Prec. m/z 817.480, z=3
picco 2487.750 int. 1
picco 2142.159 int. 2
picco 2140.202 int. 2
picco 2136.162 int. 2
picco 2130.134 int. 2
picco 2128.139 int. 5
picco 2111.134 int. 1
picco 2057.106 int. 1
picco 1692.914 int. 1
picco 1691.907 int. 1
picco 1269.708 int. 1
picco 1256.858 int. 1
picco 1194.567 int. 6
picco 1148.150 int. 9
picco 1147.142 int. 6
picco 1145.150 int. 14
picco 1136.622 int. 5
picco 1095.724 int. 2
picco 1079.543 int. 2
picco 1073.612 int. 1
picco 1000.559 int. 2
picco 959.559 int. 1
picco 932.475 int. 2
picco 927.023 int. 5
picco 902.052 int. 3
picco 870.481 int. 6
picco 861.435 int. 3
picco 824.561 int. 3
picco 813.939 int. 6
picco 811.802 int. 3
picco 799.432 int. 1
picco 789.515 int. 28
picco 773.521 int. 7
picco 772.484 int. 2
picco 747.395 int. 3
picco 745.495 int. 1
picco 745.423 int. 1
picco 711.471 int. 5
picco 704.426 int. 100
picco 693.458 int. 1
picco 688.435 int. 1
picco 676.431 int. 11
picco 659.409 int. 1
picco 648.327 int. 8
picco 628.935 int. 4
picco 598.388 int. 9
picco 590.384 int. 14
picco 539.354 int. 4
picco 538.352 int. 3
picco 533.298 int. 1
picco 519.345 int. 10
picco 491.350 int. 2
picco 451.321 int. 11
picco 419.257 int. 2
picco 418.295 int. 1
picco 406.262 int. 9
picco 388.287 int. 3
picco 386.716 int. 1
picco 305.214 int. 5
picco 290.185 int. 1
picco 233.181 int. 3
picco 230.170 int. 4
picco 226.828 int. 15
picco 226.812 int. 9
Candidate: (+304.21)-NNDVNAFDK(+304.21)LLFK(+304.21)
Certainty: very high, 99%
Mods: a TMTpro tag on the N-terminus, a TMTpro tag on K9 and a TMTpro tag on K13
Formula: C94[13C]21H183N21[15N]6O30
Explained intensity: 24%
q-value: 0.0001
Fragment assignments:
picco 2487.750 int. 1 = unassigned
picco 2142.159 int. 2 = unassigned
picco 2140.202 int. 2 = unassigned
picco 2136.162 int. 2 = unassigned
picco 2130.134 int. 2 = unassigned
picco 2128.139 int. 5 = unassigned
picco 2111.134 int. 1 = unassigned
picco 2057.106 int. 1 = unassigned
picco 1692.914 int. 1 = unassigned
picco 1691.907 int. 1 = unassigned
picco 1269.708 int. 1 = unassigned
picco 1256.858 int. 1 = y5
picco 1194.567 int. 6 = b8
picco 1148.150 int. 9 = unassigned
picco 1147.142 int. 6 = unassigned
picco 1145.150 int. 14 = unassigned
picco 1136.622 int. 5 = unassigned
picco 1095.724 int. 2 = unassigned
picco 1079.543 int. 2 = b7
picco 1073.612 int. 1 = unassigned
picco 1000.559 int. 2 = b12(2+)
picco 959.559 int. 1 = y11(2+)
picco 932.475 int. 2 = b6
picco 927.023 int. 5 = b11(2+)
picco 902.052 int. 3 = y10(2+)
picco 870.481 int. 6 = b10(2+)
picco 861.435 int. 3 = b5
picco 824.561 int. 3 = y4
picco 813.939 int. 6 = b9(2+)
picco 811.802 int. 3 = prec-NH3(3+)
picco 799.432 int. 1 = unassigned
picco 789.515 int. 28 = unassigned
picco 773.521 int. 7 = unassigned
picco 772.484 int. 2 = unassigned
picco 747.395 int. 3 = b4
picco 745.495 int. 1 = unassigned
picco 745.423 int. 1 = unassigned
picco 711.471 int. 5 = y3
picco 704.426 int. 100 = unassigned
picco 693.458 int. 1 = y3-H2O
picco 688.435 int. 1 = unassigned
picco 676.431 int. 11 = unassigned
picco 659.409 int. 1 = unassigned
picco 648.327 int. 8 = b3
picco 628.935 int. 4 = y5(2+)
picco 598.388 int. 9 = y2
picco 590.384 int. 14 = unassigned
picco 539.354 int. 4 = unassigned
picco 538.352 int. 3 = unassigned
picco 533.298 int. 1 = b2
picco 519.345 int. 10 = unassigned
picco 491.350 int. 2 = unassigned
picco 451.321 int. 11 = y1
picco 419.257 int. 2 = b1
picco 418.295 int. 1 = unassigned
picco 406.262 int. 9 = unassigned
picco 388.287 int. 3 = unassigned
picco 386.716 int. 1 = unassigned
picco 305.214 int. 5 = tag ion
picco 290.185 int. 1 = unassigned
picco 233.181 int. 3 = unassigned
picco 230.170 int. 4 = unassigned
picco 226.828 int. 15 = unassigned
picco 226.812 int. 9 = unassigned

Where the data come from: The digesting enzyme was trypsin. Analysis was carried out on Orbitrap Fusion Lumos.